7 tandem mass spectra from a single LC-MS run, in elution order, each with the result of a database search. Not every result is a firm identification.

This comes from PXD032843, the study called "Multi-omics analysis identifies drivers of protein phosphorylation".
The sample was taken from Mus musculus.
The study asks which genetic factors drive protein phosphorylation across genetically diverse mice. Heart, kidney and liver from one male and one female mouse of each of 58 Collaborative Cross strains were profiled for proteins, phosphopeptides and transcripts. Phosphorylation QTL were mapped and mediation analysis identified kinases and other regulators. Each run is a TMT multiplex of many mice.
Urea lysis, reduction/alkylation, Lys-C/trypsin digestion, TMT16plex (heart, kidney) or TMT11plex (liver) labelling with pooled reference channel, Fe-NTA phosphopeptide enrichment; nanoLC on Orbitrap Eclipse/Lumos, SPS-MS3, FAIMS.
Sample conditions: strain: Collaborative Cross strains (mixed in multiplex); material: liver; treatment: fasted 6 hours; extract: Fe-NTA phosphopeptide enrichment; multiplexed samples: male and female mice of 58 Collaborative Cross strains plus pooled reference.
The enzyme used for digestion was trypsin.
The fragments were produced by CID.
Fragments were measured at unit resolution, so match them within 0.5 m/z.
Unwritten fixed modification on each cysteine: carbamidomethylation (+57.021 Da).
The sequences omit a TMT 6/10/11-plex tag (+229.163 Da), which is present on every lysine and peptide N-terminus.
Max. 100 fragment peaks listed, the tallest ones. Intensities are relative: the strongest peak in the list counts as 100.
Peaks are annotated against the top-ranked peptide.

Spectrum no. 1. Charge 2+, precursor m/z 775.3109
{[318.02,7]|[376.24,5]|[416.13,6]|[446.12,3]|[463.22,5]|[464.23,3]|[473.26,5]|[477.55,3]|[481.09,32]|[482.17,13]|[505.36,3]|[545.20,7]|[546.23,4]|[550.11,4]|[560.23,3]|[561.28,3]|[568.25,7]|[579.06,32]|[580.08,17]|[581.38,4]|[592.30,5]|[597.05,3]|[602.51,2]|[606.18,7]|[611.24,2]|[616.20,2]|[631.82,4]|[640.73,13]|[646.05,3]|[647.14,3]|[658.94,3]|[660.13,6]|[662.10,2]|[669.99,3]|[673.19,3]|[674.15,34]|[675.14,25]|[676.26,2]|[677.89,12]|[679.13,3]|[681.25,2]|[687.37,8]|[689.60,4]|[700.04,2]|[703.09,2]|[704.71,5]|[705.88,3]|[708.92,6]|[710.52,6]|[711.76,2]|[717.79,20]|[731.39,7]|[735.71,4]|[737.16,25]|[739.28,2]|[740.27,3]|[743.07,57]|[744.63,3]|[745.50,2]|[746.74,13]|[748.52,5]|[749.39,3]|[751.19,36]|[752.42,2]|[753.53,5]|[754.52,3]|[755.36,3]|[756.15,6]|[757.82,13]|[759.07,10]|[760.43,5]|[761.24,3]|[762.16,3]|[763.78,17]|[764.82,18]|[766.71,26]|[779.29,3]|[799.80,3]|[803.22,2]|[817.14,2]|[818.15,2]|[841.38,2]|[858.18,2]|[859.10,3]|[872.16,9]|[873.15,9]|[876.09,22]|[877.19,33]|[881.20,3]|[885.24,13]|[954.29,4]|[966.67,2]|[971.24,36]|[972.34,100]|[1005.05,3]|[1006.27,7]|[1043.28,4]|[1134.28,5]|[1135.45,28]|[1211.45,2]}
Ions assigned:
ion	m/z
y_4	579.06
y_5	677.89
y_7	876.09
b_3	545.20
b_4	674.15
b_6	872.16
b_7	971.24
y_3-98	318.02
y_4-98	481.09
y_7-18	858.18
a_4	646.05
y_4-98 13C	482.17
Peptide candidates:
* EGEEPTVYS[+79.9663]DD: good
* EGEEPTVY[+79.9663]SDD: speculative

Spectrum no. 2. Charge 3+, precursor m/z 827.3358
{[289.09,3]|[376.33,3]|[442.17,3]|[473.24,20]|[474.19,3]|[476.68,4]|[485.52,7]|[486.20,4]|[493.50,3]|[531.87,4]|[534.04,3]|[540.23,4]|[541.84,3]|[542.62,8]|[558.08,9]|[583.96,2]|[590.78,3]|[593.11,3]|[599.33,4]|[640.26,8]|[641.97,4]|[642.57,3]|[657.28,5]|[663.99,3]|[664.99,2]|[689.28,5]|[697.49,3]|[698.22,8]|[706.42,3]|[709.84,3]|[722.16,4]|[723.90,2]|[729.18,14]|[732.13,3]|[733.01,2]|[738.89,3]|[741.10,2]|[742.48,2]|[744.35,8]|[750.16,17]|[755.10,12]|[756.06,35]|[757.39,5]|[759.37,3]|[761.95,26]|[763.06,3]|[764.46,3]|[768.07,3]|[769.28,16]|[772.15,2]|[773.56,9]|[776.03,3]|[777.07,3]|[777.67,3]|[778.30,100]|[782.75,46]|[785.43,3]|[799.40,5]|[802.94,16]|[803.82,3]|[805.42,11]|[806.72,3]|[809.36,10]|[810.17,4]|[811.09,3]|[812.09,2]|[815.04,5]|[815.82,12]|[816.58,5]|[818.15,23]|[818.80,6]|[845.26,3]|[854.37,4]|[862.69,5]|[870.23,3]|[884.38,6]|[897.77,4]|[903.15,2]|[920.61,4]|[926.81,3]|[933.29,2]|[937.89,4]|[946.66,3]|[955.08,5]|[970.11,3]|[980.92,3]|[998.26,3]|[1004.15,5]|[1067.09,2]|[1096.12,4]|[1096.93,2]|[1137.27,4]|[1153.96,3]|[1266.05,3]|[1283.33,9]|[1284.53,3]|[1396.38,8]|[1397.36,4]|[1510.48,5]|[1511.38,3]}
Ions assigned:
ion	m/z
y_1	376.33
y_2	473.24
y_3	640.26
y_7^2+	542.62
y_8^2+	599.33
b_9	1283.33
b_10	1396.38
b_11	1510.48
b_11^2+	756.06
y_4-98	657.28
y_5-98	785.43
y_11-18^2+	802.94
b_9-98^2+	593.11
b_12-98^2+	750.16
a_1	289.09
a_5	729.18
y_2 13C	474.19
b_9 13C	1284.53
b_10 13C	1397.36
b_11 13C	1511.38
Peptide candidates:
* SAS[+79.9663]SDTS[+79.9663]EELNSQDS[+79.9663]PK: speculative
* S[+79.9663]AS[+79.9663]SDTSEELNSQDS[+79.9663]PK: speculative
* SAS[+79.9663]S[+79.9663]DTSEELNSQDS[+79.9663]PK: speculative
* SASS[+79.9663]DTS[+79.9663]EELNSQDS[+79.9663]PK: speculative

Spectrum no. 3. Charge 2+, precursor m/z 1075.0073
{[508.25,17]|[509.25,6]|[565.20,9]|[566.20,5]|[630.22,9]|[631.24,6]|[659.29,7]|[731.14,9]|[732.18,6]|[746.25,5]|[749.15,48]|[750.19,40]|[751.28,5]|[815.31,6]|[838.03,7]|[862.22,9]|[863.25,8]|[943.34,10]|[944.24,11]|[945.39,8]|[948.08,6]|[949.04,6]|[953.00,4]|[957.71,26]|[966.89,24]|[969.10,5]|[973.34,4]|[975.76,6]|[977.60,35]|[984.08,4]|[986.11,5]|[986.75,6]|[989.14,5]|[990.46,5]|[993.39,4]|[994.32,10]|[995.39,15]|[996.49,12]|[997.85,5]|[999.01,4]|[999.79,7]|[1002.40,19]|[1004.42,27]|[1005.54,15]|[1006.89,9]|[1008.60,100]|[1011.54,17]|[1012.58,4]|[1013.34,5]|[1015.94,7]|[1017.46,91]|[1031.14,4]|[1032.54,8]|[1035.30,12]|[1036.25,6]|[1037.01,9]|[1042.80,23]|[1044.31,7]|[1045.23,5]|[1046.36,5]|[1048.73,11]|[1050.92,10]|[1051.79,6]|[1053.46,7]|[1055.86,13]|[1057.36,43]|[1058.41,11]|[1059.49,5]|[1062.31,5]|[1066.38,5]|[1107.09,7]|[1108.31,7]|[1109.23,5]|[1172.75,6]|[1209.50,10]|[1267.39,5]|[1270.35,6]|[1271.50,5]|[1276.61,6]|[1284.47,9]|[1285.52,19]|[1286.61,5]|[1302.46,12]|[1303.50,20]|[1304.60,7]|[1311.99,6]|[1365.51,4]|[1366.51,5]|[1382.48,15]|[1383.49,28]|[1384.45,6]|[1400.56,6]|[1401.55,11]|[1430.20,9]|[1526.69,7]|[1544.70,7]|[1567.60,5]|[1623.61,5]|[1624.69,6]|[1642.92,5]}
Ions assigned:
ion	m/z
y_5	508.25
y_6	565.20
y_8	749.15
y_9	862.22
b_4	659.29
b_11	1400.56
y_11-18	1002.40
b_6-98	815.31
b_11-17	1383.49
b_14-17	1624.69
y_5 13C	509.25
b_11-17 13C	1384.45
Peptide candidates:
* TLSQSS[+79.9663]ESGTLPSGPPGHT: tentative
* TLSQS[+79.9663]SESGTLPSGPPGHT: speculative
* T[+79.9663]LSQSSESGTLPSGPPGHT: speculative
* TLS[+79.9663]QSSESGTLPSGPPGHT: speculative

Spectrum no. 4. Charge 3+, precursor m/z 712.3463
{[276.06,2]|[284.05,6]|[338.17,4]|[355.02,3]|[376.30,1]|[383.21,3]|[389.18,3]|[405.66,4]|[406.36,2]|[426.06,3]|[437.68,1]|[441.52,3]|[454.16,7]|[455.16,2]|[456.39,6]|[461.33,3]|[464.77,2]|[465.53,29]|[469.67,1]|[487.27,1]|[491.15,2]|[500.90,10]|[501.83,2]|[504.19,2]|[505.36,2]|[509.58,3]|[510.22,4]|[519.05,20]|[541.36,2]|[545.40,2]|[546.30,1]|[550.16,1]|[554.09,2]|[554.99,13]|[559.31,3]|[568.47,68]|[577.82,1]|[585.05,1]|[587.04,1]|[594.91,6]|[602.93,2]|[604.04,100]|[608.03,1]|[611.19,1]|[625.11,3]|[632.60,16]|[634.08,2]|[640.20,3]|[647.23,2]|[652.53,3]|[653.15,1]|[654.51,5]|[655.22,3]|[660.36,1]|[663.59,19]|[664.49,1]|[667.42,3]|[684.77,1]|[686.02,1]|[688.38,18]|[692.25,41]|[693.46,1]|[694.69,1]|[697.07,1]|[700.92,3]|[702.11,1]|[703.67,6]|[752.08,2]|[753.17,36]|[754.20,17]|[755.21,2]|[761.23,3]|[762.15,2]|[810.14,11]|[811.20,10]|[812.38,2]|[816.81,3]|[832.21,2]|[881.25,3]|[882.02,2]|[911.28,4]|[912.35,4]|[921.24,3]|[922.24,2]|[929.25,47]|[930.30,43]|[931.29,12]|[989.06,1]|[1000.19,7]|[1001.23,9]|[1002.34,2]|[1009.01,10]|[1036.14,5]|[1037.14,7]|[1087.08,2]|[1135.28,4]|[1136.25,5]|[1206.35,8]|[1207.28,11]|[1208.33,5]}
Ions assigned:
ion	m/z
y_3	389.18
y_4	504.19
y_6	761.23
y_8	929.25
y_8^2+	465.53
y_9^2+	500.90
y_13^2+	692.25
b_5	753.17
b_7	921.24
b_8	1036.14
b_9	1135.28
b_9^2+	568.47
b_10	1206.35
b_10^2+	604.04
y_8-18	911.28
y_16-98^2+	810.14
b_5-98	655.22
b_9-98^2+	519.05
b_10-98^2+	554.99
b_16-98^2+	881.25
b_5 13C	754.20
Peptide candidates:
* STS[+79.9663]PAPADVAPAQEDLRT: fair
* S[+79.9663]TSPAPADVAPAQEDLRT: speculative
* ST[+79.9663]SPAPADVAPAQEDLRT: speculative

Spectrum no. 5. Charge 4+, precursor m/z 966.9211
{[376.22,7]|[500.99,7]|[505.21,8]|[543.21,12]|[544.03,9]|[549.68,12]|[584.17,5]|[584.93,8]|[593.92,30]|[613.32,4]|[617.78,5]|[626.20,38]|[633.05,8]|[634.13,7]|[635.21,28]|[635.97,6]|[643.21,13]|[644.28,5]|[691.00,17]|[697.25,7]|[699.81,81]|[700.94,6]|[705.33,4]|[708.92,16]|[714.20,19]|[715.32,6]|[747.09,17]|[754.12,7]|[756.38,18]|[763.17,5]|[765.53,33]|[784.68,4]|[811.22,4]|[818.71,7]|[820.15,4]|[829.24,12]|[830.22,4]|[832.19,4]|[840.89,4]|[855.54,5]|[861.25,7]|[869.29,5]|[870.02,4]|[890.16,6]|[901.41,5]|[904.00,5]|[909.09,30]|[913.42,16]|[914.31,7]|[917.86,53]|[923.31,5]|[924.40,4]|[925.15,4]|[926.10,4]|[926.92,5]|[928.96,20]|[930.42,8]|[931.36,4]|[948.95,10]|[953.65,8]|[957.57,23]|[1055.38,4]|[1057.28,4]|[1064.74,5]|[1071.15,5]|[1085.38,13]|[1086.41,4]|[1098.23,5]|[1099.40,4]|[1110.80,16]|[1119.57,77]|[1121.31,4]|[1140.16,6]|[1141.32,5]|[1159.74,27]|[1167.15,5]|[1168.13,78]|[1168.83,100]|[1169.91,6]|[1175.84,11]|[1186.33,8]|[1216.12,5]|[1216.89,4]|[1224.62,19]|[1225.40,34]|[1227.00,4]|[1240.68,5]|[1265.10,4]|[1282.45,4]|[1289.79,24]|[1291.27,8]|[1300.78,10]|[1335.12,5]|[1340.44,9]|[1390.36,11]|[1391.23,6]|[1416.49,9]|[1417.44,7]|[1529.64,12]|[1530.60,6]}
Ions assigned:
ion	m/z
y_1	376.22
y_2	505.21
y_4	763.17
y_5	930.42
y_7	1098.23
y_7^2+	549.68
y_18^2+	1168.83
y_19^2+	1225.40
y_20^2+	1289.79
y_21^2+	1340.44
y_22^2+	1390.36
b_4	643.21
b_5	714.20
b_6	829.24
b_7	957.57
b_8	1085.38
b_9	1186.33
b_9^2+	593.92
b_11	1416.49
b_11^2+	708.92
b_12	1529.64
b_12^2+	765.53
b_22^2+	1300.78
y_5-98	832.19
y_8-98^2+	584.17
y_10-98^2+	705.33
y_17-18^2+	1110.80
y_19-98^2+	1175.84
b_4-17	626.20
b_23-98^2+	1335.12
y_18-98^2+ or y_17^2+	1119.57
b_4 13C	644.28
b_5 13C	715.32
b_6 13C	830.22
y_5 13C	931.36
b_8 13C	1086.41
y_7 13C	1099.40
b_11 13C	1417.44
b_12 13C	1530.60
Peptide candidates:
* QADVADQQTTELPAEN[+0.9840]GETENQS[+79.9663]PAS[+79.9663]EEEK: good

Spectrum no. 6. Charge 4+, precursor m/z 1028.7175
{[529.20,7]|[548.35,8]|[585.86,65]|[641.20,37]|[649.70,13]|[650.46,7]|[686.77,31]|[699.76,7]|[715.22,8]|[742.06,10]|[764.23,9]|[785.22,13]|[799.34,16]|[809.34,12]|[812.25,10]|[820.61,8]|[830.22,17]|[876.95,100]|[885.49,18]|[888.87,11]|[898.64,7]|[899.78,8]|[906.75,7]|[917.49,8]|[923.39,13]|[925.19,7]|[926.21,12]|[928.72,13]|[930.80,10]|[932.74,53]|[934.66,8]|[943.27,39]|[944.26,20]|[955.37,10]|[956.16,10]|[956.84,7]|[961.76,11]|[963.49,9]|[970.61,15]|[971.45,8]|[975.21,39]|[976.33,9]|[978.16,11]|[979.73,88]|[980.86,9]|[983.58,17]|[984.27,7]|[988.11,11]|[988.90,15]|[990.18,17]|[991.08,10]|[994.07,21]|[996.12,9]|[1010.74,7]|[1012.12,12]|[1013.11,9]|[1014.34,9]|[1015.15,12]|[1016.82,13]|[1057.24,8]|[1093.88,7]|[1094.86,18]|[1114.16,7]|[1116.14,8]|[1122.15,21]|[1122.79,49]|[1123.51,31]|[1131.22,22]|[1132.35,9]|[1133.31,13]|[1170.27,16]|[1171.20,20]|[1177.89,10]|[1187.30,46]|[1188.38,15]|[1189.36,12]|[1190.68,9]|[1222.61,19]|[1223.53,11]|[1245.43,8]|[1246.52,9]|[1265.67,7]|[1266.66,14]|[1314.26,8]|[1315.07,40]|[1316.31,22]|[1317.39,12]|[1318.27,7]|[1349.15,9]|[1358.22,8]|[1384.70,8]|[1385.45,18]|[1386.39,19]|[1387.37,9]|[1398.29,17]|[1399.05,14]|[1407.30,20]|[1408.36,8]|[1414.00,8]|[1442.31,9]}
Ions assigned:
ion	m/z
y_5	764.23
y_13^2+	799.34
y_18^2+	1093.88
y_19^2+	1122.79
y_20^2+	1187.30
y_21^2+	1222.61
y_23^2+	1315.07
y_23^3+	876.95
y_26^3+	975.21
b_3	529.20
b_5	715.22
b_6	830.22
b_7	943.27
b_9	1131.22
b_11	1245.43
y_25-98^2+	1384.70
b_7-18	925.19
b_13-98	1385.45
b_19-98^2+	978.16
b_4 or y_9^2+	585.86
y_9 or b_10-18	1170.27
b_7 13C	944.26
b_9 13C	1132.35
b_13-98 13C	1386.39
Peptide candidates:
* GQNGEDLSTGGAS[+79.9663]PSAEGEPM[+15.9949]SESLVQPGHDSEATK as its M+1 isotope: fair
* GQN[+0.9840]GEDLSTGGAS[+79.9663]PSAEGEPM[+15.9949]SESLVQPGHDSEATK: speculative
* GQNGEDLSTGGASPS[+79.9663]AEGEPM[+15.9949]SESLVQPGHDSEATK as its M+1 isotope: speculative

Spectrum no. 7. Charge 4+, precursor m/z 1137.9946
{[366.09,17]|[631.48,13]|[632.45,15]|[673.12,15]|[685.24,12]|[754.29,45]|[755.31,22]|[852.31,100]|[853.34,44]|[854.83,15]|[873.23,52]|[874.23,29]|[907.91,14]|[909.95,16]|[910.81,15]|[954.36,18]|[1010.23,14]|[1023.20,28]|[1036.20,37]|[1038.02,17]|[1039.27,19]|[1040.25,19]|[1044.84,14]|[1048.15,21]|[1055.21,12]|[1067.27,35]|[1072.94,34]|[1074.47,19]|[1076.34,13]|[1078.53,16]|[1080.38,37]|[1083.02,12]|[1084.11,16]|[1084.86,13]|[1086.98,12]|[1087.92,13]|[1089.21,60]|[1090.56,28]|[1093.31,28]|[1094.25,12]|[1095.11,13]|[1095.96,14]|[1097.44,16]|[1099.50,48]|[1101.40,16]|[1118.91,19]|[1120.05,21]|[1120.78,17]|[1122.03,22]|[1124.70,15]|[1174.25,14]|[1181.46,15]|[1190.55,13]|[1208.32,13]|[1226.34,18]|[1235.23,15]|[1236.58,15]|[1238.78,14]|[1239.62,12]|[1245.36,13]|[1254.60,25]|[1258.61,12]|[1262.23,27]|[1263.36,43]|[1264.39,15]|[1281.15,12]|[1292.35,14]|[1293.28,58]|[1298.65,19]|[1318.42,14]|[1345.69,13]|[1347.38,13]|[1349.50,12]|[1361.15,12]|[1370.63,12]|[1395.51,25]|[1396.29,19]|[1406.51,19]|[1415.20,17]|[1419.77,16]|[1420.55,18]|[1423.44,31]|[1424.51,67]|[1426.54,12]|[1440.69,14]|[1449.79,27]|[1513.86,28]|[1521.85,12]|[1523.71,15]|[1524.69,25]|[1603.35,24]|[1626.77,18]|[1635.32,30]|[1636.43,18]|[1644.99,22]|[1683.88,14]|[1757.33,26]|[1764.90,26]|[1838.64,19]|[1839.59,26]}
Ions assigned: nothing assigned
Peptide candidates: no reliable match